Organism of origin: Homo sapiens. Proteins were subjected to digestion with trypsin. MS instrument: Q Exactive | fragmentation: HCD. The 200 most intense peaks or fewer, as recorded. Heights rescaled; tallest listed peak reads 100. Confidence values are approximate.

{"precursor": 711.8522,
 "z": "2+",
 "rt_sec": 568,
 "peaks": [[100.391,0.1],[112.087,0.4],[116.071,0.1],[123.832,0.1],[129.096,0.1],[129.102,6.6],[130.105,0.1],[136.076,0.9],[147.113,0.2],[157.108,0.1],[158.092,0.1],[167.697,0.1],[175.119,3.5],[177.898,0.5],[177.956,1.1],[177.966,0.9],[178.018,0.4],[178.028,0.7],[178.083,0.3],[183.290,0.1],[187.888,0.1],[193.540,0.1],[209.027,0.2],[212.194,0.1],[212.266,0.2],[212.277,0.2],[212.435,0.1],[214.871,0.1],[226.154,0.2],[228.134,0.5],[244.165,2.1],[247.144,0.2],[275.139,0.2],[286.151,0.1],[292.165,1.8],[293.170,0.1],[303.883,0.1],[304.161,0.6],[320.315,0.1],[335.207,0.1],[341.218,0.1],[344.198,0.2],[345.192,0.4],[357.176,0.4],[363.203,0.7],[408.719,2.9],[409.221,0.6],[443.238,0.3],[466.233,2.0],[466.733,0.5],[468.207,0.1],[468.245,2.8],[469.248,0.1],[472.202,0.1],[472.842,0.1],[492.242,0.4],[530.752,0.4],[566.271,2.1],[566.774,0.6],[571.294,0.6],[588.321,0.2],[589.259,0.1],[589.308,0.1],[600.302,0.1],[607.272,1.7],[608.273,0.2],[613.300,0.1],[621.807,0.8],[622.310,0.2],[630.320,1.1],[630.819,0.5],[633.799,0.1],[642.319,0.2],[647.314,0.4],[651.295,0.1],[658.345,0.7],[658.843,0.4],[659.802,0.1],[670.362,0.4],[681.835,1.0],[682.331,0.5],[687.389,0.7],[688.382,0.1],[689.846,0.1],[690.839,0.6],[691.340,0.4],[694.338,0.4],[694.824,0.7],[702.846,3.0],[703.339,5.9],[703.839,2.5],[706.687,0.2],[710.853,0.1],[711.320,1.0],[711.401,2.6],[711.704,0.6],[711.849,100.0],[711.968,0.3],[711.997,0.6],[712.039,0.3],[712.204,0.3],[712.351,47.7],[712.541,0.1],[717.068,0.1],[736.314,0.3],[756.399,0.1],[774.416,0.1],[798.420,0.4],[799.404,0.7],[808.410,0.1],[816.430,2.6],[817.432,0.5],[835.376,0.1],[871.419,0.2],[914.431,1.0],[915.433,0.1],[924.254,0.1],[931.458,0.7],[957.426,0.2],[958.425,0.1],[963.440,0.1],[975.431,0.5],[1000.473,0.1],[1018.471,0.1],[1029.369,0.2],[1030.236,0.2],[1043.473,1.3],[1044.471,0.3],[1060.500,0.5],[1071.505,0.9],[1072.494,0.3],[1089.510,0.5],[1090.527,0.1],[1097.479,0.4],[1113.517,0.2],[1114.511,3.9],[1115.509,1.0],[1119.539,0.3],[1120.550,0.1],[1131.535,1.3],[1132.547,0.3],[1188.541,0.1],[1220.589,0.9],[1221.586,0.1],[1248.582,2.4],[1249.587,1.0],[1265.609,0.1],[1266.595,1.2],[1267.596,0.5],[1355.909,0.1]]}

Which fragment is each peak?
m/z 175.119: y1
m/z 304.161: y2
m/z 588.321: y4
m/z 687.389: y5
m/z 344.198: y5 2+
m/z 816.430: y6
m/z 408.719: y6 2+
m/z 931.458: y7
m/z 466.233: y7 2+
m/z 1060.500: y8
m/z 530.752: y8 2+
m/z 1131.535: y9
m/z 566.271: y9 2+
m/z 630.320: y10 2+
m/z 292.165: b2
m/z 363.203: b3
m/z 492.242: b4
m/z 607.272: b5
m/z 736.314: b6
m/z 835.376: b7
m/z 963.440: b8
m/z 1119.539: b9
m/z 1248.582: b10
m/z 157.108: y1-H2O
m/z 158.092: y1-NH3
m/z 286.151: y2-H2O
m/z 443.238: y3-NH3
m/z 571.294: y4-NH3
m/z 670.362: y5-NH3
m/z 798.420: y6-H2O
m/z 799.404: y6-NH3
m/z 914.431: y7-NH3
m/z 1043.473: y8-NH3
m/z 1113.517: y9-H2O
m/z 1114.511: y9-NH3
m/z 621.807: y10-NH3 2+
m/z 275.139: b2-NH3
m/z 345.192: b3-H2O
m/z 589.259: b5-H2O
m/z 335.207: a3
m/z 1220.589: a10
m/z 702.846: parent-H2O 2+
m/z 703.339: parent-NH3 2+
m/z 711.849: parent 2+
m/z 228.134: internal-VQ
m/z 357.176: internal-EVQ
m/z 472.202: internal-DEVQ
m/z 112.087: R-NH3 immonium
m/z 136.076: Y immonium
m/z 293.170: b2 isotope
m/z 409.221: y6 2+ isotope
m/z 466.733: y7 2+ isotope
m/z 566.774: y9 2+ isotope
m/z 608.273: b5 isotope
m/z 622.310: y10-NH3 2+ isotope
m/z 630.819: y10 2+ isotope
m/z 703.839: parent-NH3 2+ isotope
m/z 817.432: y6 isotope
m/z 915.433: y7-NH3 isotope
m/z 1044.471: y8-NH3 isotope
m/z 1115.509: y9-NH3 isotope
m/z 1120.550: b9 isotope
m/z 1132.547: y9 isotope
m/z 1221.586: a10 isotope
m/z 1249.587: b10 isotope

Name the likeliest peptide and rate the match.
YKAEDEVQRER
Match probability: 0.99
Could also be: nothing close

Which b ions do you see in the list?
b2, b3, b4, b5, b6, b7, b8, b9 and b10.

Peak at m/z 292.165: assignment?
It is b2 at m/z 292.165: the first 2 residues (YK), charge 1+.

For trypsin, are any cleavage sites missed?
2: after K2 and R9.